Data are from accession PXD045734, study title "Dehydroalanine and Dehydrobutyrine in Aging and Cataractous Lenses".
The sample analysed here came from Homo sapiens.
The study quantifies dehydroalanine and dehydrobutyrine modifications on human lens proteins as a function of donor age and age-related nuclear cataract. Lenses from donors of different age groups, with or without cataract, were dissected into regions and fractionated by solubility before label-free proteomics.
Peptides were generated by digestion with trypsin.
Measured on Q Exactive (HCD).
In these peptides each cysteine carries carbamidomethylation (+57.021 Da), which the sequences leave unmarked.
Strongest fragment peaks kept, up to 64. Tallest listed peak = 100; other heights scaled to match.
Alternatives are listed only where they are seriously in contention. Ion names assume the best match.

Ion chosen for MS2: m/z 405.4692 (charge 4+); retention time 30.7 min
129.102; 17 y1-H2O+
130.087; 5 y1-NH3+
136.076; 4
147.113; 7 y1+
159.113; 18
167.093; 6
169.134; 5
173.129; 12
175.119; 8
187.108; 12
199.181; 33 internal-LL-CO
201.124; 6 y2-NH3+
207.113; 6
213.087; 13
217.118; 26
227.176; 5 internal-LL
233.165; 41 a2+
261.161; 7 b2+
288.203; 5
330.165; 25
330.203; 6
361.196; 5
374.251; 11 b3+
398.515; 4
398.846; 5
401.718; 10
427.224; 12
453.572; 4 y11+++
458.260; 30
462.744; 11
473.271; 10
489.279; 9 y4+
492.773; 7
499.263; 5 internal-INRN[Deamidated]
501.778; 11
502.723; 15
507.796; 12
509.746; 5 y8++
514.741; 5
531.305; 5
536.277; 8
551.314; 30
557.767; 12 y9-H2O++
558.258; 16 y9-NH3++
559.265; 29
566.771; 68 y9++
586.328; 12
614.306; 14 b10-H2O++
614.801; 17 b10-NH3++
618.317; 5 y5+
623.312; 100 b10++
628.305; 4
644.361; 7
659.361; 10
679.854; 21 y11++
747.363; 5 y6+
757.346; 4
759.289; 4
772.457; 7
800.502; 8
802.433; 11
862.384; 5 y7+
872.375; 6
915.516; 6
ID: FLLINRN[Deamidated]EEN[Deamidated]RAK [0.95]; FLLIN[Deamidated]RNEEN[Deamidated]RAK [0.05]
Positional isomers that this scan does not fully resolve.
Molecular formula: C70H115N21O23
Matched intensity: 49%
Bonds covered: 10 of 12
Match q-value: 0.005
Source protein: Solute carrier family 2, facilitated glucose transporter member 1 (SLC2A1, P11166)
Species: Homo sapiens
Order not fixed by the main ion series: F1-L2, R11-A12